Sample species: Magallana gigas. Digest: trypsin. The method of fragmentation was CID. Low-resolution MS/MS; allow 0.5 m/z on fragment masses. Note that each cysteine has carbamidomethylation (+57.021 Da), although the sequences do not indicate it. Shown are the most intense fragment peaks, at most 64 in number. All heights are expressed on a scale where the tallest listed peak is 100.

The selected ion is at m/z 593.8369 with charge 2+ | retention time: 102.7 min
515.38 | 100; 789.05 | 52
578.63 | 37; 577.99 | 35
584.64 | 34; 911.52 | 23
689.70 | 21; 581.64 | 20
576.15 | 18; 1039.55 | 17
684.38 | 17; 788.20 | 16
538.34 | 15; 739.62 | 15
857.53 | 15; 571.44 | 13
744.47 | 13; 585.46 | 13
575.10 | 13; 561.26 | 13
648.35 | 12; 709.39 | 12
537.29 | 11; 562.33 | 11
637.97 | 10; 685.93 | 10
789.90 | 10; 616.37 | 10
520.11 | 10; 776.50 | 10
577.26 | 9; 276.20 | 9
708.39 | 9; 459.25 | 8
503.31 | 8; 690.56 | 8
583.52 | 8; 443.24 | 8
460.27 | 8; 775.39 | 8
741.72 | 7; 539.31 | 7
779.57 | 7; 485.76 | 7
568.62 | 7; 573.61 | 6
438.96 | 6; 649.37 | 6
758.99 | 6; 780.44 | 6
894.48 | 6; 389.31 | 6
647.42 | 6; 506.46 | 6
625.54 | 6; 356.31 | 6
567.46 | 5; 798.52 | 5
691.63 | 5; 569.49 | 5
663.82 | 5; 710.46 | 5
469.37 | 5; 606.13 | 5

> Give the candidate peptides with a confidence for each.
1. DTILQLNLKE (firm, 99%)

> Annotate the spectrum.
276.20: y2 | 389.31: y3 | 503.31: y4 | 616.37: y5 | 744.47: y6 | 857.53: y7 | 485.76: y8 2+ | 443.24: b4 | 571.44: b5 | 684.38: b6 | 798.52: b7 | 911.52: b8 | 1039.55: b9 | 894.48: b8-NH3 | 584.64: prec-H2O 2+

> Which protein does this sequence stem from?
Guanine nucleotide-binding protein subunit alpha (CGI_10011708, K1QAV0), residues 340 to 349.

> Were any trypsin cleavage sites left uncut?
After K9; 1 in total.

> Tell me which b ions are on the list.
b4, b5, b6, b7, b8 and b9.